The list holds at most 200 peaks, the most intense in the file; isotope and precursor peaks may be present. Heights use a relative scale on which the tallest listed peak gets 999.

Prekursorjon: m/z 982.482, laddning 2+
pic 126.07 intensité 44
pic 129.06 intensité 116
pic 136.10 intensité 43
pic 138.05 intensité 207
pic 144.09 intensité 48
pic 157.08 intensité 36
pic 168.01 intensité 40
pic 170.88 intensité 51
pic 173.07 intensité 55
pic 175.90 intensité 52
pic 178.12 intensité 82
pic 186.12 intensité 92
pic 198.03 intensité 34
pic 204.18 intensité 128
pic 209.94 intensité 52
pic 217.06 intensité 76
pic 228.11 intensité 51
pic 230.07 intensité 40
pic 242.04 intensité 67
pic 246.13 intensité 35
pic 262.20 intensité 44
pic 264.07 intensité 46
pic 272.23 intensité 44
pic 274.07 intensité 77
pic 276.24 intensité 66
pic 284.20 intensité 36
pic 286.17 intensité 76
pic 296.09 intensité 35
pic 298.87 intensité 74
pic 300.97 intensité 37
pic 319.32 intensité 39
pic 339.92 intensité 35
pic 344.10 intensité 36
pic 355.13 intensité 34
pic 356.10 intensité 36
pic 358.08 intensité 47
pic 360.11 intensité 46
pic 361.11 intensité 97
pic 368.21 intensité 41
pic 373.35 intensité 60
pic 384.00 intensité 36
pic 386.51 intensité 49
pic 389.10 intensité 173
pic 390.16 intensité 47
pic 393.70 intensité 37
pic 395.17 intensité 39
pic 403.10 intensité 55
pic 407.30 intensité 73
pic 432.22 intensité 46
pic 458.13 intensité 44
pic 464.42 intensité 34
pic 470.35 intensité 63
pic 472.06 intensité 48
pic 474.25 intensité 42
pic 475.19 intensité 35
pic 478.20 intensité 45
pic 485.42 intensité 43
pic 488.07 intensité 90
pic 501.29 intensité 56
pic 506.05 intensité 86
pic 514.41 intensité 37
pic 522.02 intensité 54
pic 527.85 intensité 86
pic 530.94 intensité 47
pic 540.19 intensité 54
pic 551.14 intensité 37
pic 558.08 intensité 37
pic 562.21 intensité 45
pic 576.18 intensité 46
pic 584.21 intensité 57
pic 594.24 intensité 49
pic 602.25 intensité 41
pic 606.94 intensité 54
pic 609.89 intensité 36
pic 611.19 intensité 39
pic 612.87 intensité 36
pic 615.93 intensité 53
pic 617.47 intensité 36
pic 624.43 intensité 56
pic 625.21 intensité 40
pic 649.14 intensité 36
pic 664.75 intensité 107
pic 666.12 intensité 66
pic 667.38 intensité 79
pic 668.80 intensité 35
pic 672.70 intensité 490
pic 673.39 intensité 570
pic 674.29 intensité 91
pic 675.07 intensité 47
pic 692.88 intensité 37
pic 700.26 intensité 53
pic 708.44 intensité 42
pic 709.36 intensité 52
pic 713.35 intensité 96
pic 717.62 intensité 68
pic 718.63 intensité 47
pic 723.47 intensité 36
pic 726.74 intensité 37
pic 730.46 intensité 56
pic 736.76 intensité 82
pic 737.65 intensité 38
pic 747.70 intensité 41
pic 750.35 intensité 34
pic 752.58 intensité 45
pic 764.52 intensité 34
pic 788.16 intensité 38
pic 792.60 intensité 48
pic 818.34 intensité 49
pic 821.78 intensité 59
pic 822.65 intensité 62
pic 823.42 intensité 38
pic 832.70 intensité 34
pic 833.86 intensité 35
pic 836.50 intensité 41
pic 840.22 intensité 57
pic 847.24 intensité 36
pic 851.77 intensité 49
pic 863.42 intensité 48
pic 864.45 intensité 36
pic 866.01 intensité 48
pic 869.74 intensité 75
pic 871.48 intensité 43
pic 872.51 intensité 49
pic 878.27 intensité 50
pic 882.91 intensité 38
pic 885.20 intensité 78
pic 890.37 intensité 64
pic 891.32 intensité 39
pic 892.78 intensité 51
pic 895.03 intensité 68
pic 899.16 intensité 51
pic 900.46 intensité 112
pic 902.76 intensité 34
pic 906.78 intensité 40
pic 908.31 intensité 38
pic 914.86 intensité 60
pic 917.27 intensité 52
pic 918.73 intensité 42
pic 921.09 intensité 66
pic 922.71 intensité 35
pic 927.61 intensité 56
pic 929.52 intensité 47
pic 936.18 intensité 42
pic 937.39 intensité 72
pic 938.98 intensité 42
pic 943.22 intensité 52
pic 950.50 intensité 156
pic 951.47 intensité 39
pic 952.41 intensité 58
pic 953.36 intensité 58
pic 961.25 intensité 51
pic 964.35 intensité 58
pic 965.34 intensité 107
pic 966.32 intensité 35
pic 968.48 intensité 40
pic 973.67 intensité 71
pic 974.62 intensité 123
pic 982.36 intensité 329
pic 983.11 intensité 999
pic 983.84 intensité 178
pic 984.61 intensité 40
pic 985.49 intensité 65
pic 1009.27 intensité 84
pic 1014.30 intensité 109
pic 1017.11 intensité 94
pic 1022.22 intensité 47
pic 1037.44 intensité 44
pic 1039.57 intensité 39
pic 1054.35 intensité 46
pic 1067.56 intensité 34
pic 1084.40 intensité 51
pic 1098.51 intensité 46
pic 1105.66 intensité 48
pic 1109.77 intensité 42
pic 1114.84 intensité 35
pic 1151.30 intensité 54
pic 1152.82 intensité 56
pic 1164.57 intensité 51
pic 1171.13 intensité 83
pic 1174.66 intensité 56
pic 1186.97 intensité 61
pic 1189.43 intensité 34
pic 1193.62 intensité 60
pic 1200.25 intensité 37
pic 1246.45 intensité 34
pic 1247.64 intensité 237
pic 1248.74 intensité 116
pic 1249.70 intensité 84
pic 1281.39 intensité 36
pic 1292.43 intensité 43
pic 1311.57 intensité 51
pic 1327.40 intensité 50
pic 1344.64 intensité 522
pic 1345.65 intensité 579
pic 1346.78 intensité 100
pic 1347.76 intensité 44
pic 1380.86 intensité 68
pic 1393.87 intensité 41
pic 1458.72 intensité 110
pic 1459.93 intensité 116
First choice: DTSCVNPPTVQNAYIVSR
Match probability: 99%
PTMs: none
Matched intensity: 19%
Bond coverage: 9 of 17
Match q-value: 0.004
Fragment assignments: 136.10 Y immonium, 157.08 y1-H2O, 217.06 b2, 262.20 y2, 344.10 y3-NH3, 361.11 y3, 389.10 b4-H2O, 390.16 b4-H2O isotope, 474.25 y4, 478.20 a5, 488.07 b5-H2O, 506.05 b5, 602.25 b6-H2O, 624.43 y11(2+), 672.70 y12(2+), 700.26 b7-NH3, 708.44 y6, 950.50 y8, 951.47 y8 isotope, 973.67 prec-H2O(2+), 1247.64 y11, 1248.74 y11 isotope, 1344.64 y12, 1458.72 y13

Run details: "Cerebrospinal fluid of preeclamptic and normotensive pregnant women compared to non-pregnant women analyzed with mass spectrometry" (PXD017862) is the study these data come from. Sample source (organism): Homo sapiens. Protein cleavage by trypsin. Which instrument and fragmentation? Orbitrap Fusion Lumos and HCD. Fragment m/z values are accurate only to about 0.5.